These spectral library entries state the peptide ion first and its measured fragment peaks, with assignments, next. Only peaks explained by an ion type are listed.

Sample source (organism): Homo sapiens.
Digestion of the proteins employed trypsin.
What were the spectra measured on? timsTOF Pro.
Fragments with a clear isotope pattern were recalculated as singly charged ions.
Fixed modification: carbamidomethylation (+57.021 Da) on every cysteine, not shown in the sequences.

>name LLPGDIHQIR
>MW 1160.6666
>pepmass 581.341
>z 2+
|mass/charge|Abundance|label|
|:---|:---|:---|
|227.176|1|b2|
|270.107|5|internal PGD|
|366.179|1|internal DIH|
|416.260|2|y3|
|520.253|1|internal PGDIH|
|536.294|2|y4-17|
|553.319|21|y4|
|648.313|3|internal PGDIHQ|
|666.403|11|y5|
|781.430|6|y6|
|821.429|1|y7-17|
|838.456|18|y7|
|918.470|2|y8-17|
|935.507|100|y8|
|1048.590|3|y9|
How sure: 0.99